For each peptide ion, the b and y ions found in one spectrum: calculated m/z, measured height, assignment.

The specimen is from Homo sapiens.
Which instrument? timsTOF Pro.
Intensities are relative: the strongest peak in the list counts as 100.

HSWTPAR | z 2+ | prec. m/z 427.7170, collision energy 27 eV
343.209[28] <y3>,411.178[31] <b3>
444.257[66] <y4>,512.225[28] <b4>
609.278[37] <b5>,630.336[66] <y5>
717.368[100] <y6>

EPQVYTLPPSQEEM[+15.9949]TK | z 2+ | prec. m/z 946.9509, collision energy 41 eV
454.230[100] <b4>,617.293[30] <b5>
718.341[70] <b6>,831.425[60] <b7>
868.372[33] <y7>,928.477[20] <b8>
1062.477[49] <y9>

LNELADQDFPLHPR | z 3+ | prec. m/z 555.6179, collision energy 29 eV
272.172[77] <y2>,357.177[65] <b3>
409.231[40] <y3>,470.261[22] <b4>
505.264[100] <y8++>,522.315[72] <y4>
562.778[63] <y9++>,598.296[51] <y10++>
619.367[60] <y5>,656.325[14] <b6>
697.341[13] <b12++>,719.360[17] <y12++>
766.436[37] <y6>,784.384[31] <b7>
881.463[48] <y7>,899.411[28] <b8>
1009.521[18] <y8>,1124.548[35] <y9>
1195.585[23] <y10>

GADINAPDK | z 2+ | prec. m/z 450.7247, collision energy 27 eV
244.093[61] <b3>,262.140[27] <y2>
359.193[100] <y3>,430.230[65] <y4>
544.273[58] <y5>,657.357[49] <y6>
772.384[59] <y7>

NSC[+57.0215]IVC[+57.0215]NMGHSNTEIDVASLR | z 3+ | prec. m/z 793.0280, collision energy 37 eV
362.113[42] <b3>,475.197[46] <b4>
545.341[58] <y5>,574.265[32] <b5>
660.367[30] <y6>,699.852[41] <y13++>
734.296[30] <b6>,765.372[58] <y14++>
773.452[24] <y7>,822.394[43] <y15++>
902.409[41] <y16++>,902.494[8] <y8>
951.943[99] <y17++>,1003.542[34] <y9>
1008.485[100] <y18++>,1088.501[18] <y19++>
1117.585[29] <y10>,1132.017[48] <y20++>
1173.460[38] <b10>,1204.617[32] <y11>